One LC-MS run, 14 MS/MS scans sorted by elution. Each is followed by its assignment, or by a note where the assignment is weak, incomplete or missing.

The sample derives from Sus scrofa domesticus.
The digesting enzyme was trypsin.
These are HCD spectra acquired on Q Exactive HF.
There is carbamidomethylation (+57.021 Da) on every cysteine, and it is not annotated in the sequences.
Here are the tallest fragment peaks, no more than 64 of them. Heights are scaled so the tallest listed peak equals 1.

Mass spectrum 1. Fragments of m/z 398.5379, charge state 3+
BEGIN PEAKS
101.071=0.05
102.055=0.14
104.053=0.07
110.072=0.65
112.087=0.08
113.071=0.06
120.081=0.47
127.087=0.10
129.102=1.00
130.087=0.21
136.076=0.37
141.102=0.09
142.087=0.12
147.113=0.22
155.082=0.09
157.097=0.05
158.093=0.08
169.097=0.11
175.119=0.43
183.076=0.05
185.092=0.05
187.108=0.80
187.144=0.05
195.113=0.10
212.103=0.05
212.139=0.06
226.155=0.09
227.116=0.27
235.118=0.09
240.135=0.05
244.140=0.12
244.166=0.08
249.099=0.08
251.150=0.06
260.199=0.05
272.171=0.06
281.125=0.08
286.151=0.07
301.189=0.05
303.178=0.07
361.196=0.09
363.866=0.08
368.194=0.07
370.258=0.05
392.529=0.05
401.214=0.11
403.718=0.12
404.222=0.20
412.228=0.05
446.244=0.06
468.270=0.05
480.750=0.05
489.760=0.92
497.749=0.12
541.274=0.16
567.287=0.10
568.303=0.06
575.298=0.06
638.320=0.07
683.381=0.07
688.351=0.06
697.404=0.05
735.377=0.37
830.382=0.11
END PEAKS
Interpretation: DVSRPAYTQR via the M+1 peak
Conf.: 90%
Formula: C50H81N17O17
Order not shown by the fragments: D1-V2
Matched peaks:
489.760: y8(2+)
187.108: a2
175.119: y1
735.377: y6
136.076: imm Y
404.222: y3
567.287: y4
112.087: imm R-17
158.093: y1-17
303.178: y2
368.194: y6(2+)
638.320: y5
286.151: y2-17
446.244: y7(2+)
480.750: y8-18(2+)
101.071: imm Q
392.529: p-17(3+)
412.228: internal SRPA

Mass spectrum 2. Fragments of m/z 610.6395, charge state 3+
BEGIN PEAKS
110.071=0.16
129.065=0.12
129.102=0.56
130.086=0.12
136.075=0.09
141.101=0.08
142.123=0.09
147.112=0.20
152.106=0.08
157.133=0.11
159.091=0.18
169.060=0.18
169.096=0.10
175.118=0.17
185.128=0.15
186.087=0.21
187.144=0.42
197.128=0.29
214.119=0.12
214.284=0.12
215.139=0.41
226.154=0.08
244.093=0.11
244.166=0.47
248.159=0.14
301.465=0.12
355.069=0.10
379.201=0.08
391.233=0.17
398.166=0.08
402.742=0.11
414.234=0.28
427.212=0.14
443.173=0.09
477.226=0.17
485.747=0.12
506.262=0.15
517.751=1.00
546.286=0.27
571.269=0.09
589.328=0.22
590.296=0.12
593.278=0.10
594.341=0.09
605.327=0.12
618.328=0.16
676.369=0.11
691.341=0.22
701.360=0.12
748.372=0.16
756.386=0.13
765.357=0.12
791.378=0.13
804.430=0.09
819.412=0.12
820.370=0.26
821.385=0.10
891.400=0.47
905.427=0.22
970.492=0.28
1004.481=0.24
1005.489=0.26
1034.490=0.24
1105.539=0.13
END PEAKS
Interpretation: GKKPTEDPANDAVDFPK via the M+1 peak
Conf.: 98%
Formula: C80H125N21O28
Order not shown by the fragments: G1-D7, P8-A9
Matched peaks:
129.102: y1-18
244.166: y2
905.427: y8
147.112: y1
391.233: y3
506.262: y4
791.378: y7
756.386: b7
130.086: y1-17
605.327: y5
676.369: y6
169.096: b2-17
226.154: y2-18

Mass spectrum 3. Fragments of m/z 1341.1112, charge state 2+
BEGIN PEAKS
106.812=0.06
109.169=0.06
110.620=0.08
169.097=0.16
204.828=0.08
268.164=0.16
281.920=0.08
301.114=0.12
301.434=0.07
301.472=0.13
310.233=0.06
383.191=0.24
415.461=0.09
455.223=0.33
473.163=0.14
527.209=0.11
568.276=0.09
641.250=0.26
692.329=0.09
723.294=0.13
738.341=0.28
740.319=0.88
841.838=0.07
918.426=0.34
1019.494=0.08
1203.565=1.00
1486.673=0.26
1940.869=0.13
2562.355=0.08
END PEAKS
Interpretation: DGQGDPAVPTQQPADPSTPEQQSSSR via the M+1 peak
Conf.: 90%
Formula: C108H170N34O46
Order not shown by the fragments: D1-Q3, G4-D5, P6-A7, P9-Q12, P13-D15, P16-T18, P19-E20, Q21-R26
Matched peaks:
1203.565: y11
740.319: b8
918.426: y8
455.223: internal PTQQ
1486.673: y14
641.250: b7
383.191: internal DPAV
169.097: internal PA
268.164: internal PAV
473.163: b5
723.294: b8-17
1940.869: y18
301.114: b3
692.329: y6

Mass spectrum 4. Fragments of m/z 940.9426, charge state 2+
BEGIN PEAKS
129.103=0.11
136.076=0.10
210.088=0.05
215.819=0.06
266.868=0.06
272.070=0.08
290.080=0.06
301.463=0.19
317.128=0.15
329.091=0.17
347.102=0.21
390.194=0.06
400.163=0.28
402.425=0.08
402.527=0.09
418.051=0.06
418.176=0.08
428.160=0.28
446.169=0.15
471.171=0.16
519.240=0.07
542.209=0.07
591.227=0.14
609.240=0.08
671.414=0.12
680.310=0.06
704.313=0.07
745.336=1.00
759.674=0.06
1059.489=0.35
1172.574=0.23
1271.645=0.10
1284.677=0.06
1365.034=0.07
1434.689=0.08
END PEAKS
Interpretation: ECGVYVIGGSIPEEDAGK via the M+1 peak
Conf.: 99%
Formula: C80H126N20O30S
Order not shown by the fragments: E1-C2, G8-I11, P12-E13, D15-K18
Matched peaks:
745.336: y7
1059.489: y11
428.160: b4-18
1172.574: y12
347.102: b3
329.091: b3-18
471.171: internal PEED
317.128: internal CGV
446.169: b4
591.227: b5-18
129.103: y1-18
1271.645: y13
136.076: imm Y
272.070: b2-18
1434.689: y14
609.240: b5
418.176: a4
519.240: y5
542.209: internal PEEDA
390.194: y4
290.080: b2

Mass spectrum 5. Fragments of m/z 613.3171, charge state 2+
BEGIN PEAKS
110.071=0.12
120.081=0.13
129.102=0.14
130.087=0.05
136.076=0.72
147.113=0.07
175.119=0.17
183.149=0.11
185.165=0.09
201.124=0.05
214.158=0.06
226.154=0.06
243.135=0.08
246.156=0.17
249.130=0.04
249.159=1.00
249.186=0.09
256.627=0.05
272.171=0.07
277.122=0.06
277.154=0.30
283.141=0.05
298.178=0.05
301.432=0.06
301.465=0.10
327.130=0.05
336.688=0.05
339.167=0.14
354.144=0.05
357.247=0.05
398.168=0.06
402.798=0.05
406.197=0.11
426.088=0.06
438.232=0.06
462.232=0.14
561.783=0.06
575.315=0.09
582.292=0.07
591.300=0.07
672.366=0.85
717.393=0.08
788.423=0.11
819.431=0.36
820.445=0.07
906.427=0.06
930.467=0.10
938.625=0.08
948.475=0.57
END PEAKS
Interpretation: YIEFPISEAR via the M+1 peak
Conf.: 99%
Formula: C57H85N13O17
Order not shown by the fragments: Y1-I2, S7-E8
Matched peaks:
249.159: a2
672.366: y6
136.076: imm Y
948.475: y8
819.431: y7
277.154: b2
175.119: y1
246.156: y2
462.232: y4
120.081: imm F
406.197: b3
930.467: y8-18
575.315: y5
243.135: internal IE
298.178: internal PIS
336.688: y6(2+)
201.124: internal IS

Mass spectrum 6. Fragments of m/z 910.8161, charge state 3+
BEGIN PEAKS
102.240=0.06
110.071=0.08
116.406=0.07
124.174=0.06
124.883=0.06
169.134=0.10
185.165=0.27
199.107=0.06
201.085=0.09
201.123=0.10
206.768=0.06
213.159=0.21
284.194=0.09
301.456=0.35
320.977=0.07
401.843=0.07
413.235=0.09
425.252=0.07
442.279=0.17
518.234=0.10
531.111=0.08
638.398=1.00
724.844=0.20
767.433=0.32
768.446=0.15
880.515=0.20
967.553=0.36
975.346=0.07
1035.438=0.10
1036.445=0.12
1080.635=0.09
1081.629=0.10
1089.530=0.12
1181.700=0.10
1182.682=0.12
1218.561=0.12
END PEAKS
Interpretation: VIAEPQNHAETQEVTLSLEPVPVAR via the M+3 peak
Conf.: 85%
Lower-ranked matches: another sequence or form [15%]
Formula: C119H195N33O40
Order not shown by the fragments: V1-I2, P5-E10, T11-V14, P20-V21, P22-R25
Matched peaks:
638.398: y6
967.553: y9
767.433: y7
185.165: a2
213.159: b2
880.515: y8
442.279: y4
1089.530: b10
201.123: internal VT
1081.629: y10 isotope
1181.700: y11
284.194: b3
1080.635: y10
201.085: internal AE
413.235: b4
110.071: imm H
425.252: y4-17

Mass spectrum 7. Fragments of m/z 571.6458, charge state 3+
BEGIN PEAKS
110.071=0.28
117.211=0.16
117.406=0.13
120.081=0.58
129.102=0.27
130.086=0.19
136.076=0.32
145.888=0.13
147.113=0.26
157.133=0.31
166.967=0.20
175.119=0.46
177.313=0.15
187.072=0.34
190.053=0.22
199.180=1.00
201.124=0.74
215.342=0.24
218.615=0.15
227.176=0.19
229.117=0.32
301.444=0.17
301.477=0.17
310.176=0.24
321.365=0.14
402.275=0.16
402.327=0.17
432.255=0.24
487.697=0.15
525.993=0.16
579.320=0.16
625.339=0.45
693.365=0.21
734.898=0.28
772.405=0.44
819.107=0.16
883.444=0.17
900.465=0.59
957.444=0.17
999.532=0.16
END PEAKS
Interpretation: LIGELDAVQFAELHR via the M+2 peak
Conf.: 90%
Formula: C77H123N21O23
Order not shown by the fragments: G3-A7, A11-H14
Matched peaks:
199.180: a2
900.465: y7
120.081: imm F
175.119: y1
625.339: y5
772.405: y6
110.071: imm H
227.176: b2
883.444: y7-17
999.532: y8

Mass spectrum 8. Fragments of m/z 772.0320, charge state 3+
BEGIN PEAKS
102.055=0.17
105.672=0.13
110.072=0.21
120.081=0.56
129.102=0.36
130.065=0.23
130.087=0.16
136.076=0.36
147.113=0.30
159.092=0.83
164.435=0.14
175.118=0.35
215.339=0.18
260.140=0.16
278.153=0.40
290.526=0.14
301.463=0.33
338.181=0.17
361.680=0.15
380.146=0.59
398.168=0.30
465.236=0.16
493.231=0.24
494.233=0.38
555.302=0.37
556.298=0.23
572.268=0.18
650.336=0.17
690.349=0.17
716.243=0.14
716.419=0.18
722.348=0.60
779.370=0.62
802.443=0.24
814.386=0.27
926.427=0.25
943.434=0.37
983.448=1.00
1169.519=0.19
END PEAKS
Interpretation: KQDAELEEVTWGFGPASEYR via the M+2 peak
Conf.: 99%
Formula: C103H150N26O35
Order not shown by the fragments: K1-E5, L6-E7, V9-T10, P15-E18
Matched peaks:
983.448: y9
159.092: imm W
779.370: y7
722.348: y6
380.146: internal SEY
120.081: b2-18(2+)
943.434: b8
136.076: imm Y
175.118: y1
814.386: b7
926.427: y8
1169.519: y10
572.268: b5
102.055: imm E
338.181: y2
361.680: y6(2+)

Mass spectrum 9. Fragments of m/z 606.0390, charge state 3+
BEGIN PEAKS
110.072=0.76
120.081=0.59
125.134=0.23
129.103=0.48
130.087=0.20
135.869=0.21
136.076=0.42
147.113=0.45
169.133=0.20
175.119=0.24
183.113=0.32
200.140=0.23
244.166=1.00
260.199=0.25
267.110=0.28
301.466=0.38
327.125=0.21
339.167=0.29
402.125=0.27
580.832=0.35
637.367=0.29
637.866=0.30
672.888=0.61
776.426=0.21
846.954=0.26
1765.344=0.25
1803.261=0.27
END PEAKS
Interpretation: HEVLSRDPLLLAIIPK via the M+2 peak
Conf.: 90%
Formula: C84H144N22O22
Order not shown by the fragments: H1-E2, V3-L10
Matched peaks:
244.166: y2
110.072: imm H
672.888: b12(2+)
129.103: y1-18
147.113: y1
580.832: b10(2+)
637.866: b11(2+) isotope
637.367: b11(2+)
267.110: b2
130.087: y1-17

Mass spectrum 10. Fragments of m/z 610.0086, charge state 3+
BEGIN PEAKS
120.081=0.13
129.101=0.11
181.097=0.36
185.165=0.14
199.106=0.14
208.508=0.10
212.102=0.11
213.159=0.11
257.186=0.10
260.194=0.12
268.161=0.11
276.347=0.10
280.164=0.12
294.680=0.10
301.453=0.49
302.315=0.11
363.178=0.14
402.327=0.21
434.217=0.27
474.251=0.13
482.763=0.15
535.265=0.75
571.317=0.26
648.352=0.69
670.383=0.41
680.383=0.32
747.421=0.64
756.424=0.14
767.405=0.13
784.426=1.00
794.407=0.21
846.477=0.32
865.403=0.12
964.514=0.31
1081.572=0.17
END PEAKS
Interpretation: IRVN(+0.98)SVNPTVVLTAMGR
Conf.: 90%
Formula: C78H138N24O24S
Order not shown by the fragments: I1-S5, P8-T9, M15-R17
Matched peaks:
784.426: b7
535.265: y5
648.352: y6
747.421: y7
670.383: b6
181.097: internal PT-18
846.477: y8
964.514: b9-18
434.217: y4
571.317: b5
482.763: b9-18(2+)
199.106: internal PT
363.178: y3
185.165: internal VL-28
767.405: b7-17
213.159: internal VL
212.102: internal NP

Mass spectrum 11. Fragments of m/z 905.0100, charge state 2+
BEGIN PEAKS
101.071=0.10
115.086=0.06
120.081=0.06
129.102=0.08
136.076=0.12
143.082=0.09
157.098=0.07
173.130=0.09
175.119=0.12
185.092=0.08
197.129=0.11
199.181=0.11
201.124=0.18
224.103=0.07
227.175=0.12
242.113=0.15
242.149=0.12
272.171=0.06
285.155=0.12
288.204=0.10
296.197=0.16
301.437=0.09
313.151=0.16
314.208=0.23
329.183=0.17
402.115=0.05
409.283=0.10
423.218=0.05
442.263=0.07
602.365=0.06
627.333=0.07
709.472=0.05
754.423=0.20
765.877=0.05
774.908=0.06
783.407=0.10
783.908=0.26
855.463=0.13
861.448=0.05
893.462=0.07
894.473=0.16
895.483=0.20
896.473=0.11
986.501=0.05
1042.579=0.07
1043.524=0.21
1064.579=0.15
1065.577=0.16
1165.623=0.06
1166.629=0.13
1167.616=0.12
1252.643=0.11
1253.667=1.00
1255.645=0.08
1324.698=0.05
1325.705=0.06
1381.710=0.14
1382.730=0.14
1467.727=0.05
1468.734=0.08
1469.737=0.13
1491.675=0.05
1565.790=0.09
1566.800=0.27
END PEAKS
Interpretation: LLSLQPLGMTPVSQAPR via the M+1 peak
Conf.: 99%
Formula: C80H138N22O23S
Order not shown by the fragments: P6-L7, P11-A15
Matched peaks:
1253.667: y12
314.208: b3
1043.524: y10
754.423: y7
329.183: internal SLQ
296.197: b3-18
1381.710: y13
855.463: y8
227.175: b2
175.119: y1
199.181: a2
409.283: b4-18
101.071: imm Q
627.333: y12(2+)
442.263: internal LSLQ
272.171: y2
986.501: y9

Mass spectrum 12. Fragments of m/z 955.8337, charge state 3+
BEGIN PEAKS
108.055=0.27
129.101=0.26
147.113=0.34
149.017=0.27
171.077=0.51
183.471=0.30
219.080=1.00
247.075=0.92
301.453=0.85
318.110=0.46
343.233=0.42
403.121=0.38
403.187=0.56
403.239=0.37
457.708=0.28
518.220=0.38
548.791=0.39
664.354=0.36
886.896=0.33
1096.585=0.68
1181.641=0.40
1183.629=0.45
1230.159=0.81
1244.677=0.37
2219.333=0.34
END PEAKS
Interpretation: DMASPPGIEVALGKDVVSPPETEVTPVK via the M+3 peak
Conf.: 60%
Lower-ranked matches: another sequence or form [40%]
Matched peaks:
219.080: a2
247.075: b2
1096.585: y10
318.110: b3
1183.629: y11
343.233: y3
548.791: y10(2+)
147.113: y1
129.101: y1-18

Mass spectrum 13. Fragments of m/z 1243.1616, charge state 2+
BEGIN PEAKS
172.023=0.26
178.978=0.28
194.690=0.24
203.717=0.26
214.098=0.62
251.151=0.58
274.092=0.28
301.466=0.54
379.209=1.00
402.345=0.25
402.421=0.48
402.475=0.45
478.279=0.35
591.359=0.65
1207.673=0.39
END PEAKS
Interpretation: IHQVLNPSCLDAFPLLSAYVAR via the M+1 peak
Conf.: 60%
Lower-ranked matches: another sequence or form [40%]
Matched peaks:
379.209: b3
591.359: b5
251.151: b2
1207.673: y11
478.279: b4

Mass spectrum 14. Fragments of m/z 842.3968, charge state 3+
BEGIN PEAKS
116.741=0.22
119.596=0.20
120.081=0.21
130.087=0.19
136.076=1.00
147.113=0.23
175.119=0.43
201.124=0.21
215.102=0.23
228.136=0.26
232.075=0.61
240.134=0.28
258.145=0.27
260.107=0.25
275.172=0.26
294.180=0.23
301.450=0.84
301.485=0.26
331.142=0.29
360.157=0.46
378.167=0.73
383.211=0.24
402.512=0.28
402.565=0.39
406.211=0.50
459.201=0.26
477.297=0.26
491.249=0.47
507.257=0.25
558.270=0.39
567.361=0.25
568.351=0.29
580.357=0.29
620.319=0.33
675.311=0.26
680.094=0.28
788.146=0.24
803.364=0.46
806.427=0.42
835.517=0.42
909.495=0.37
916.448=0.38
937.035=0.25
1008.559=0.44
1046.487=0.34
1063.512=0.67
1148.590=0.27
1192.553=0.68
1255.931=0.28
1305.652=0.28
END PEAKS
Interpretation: ACVQVAQDCGTDALDLWTLMQK via the M+2 peak
Conf.: 90%
Formula: C106H171N29O36S3
Order not shown by the fragments: A1-C2, A6-L16, W17-L19
Matched peaks:
232.075: b2
406.211: y3
806.427: y6
558.270: b5
331.142: b3
258.145: y2-17
275.172: y2
459.201: b4
147.113: y1
130.087: y1-17